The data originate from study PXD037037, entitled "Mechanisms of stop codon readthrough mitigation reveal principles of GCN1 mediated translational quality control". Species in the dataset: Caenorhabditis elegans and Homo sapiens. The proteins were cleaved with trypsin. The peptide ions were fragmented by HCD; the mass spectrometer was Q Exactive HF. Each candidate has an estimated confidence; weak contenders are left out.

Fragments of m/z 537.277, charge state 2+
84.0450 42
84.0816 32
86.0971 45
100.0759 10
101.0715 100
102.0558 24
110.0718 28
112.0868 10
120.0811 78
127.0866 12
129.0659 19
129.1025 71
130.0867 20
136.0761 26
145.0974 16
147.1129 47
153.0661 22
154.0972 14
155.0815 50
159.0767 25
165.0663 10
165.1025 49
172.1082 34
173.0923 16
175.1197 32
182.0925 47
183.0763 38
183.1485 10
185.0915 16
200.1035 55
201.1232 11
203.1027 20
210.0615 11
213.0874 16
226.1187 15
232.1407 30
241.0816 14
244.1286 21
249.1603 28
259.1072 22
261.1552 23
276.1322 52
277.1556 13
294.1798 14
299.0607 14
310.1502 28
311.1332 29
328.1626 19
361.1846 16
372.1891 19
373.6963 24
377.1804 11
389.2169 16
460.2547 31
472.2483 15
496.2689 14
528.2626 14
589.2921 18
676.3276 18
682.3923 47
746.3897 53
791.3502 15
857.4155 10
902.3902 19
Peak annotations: 147.1129: y(1) +K, 261.1552: y(2) +N, 389.2169: y(3) +Q, 746.3897: y(6) +PLM[+15.9949], 373.6963: y(6)++, 200.1035: b(2) +QA, 328.1626: b(3) +Q, 129.1025: y(1)-H2O, 130.0867: y(1)-NH3, 244.1286: y(2)-NH3, 372.1891: y(3)-NH3, 682.3923: y(6)-CH4SO, 857.4155: y(7)-NH3, 182.0925: b(2)-H2O, 183.0763: b(2)-NH3, 310.1502: b(3)-H2O, 311.1332: b(3)-NH3, 101.0715: a(1), 172.1082: a(2), 528.2626: prec-H2O++, 84.0450: immonium Q-NH3, 84.0816: immonium K-NH3, 86.0971: immonium L/I
Proposed peptides:
1) QAQPLM[+15.9949]QNK: high
Elemental formula: C44H76N14O15S
Theoretical neutral mass: 1072.5335 Da
Bond coverage: 5 of 8
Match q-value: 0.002
Measured neutral mass: 1072.539 Da